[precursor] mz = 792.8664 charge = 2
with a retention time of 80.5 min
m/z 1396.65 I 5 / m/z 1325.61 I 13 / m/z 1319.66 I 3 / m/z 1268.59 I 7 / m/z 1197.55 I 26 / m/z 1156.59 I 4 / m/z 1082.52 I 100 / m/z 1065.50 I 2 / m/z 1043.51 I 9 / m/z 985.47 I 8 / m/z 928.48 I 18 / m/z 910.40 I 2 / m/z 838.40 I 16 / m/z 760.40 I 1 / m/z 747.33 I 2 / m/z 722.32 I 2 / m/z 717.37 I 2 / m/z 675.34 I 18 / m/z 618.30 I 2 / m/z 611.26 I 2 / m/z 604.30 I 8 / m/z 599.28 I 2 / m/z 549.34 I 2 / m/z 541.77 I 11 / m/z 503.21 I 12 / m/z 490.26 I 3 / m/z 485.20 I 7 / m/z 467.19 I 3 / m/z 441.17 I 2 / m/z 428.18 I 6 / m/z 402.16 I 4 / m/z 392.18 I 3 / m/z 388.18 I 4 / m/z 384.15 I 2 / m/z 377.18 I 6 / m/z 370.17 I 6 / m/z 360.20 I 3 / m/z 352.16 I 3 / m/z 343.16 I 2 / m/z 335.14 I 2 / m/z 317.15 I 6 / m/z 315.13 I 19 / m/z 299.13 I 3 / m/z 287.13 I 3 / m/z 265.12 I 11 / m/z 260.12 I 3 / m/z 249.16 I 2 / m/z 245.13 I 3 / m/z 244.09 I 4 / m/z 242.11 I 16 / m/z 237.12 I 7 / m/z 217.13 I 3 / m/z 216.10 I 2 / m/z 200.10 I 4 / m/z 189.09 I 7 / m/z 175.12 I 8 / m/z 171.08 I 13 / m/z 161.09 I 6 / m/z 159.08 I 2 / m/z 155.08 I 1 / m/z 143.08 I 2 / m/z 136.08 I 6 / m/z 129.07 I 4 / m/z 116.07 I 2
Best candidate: TSAGADPFYANLSDR (0.99)
Chemical formula: C68H101N19O25 | Precursor error: -2.1 ppm | Intensity explained: 79% | Cleavages seen: 12 of 14 | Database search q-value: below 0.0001 | Order not fixed by the main ion series: T1-S2, S13-D14
What each peak is: 129.07 (int(AG)), 136.08 (Y immonium), 159.08 (int(SA)), 161.09 (a2), 171.08 (b2-H2O), 175.12 (y1), 189.09 (b2), 200.10 (int(AGA)), 216.10 (int(SAG)), 217.13 (int(PF-CO)), 242.11 (b3-H2O), 244.09 (int(GAD)), 245.13 (int(PF)), 260.12 (b3), 287.13 (int(SAGA)), 299.13 (b4-H2O), 315.13 (int(AGAD)), 317.15 (b4), 370.17 (b5-H2O), 377.18 (y3), 388.18 (b5), 485.20 (b6-H2O), 490.26 (y4), 503.21 (b6), 541.77 (y9++), 599.28 (y10++), 604.30 (y5), 675.34 (y6), 747.33 (b8), 838.40 (y7), 910.40 (b9), 985.47 (y8), 1065.50 (y9-NH3), 1082.52 (y9), 1197.55 (y10), 1268.59 (y11), 1325.61 (y12), 1396.65 (y13)

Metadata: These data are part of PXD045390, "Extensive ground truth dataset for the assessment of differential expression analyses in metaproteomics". Enzymatic digestion was performed using trypsin. The instrument was Orbitrap Exploris 480, and the fragmentation method was HCD.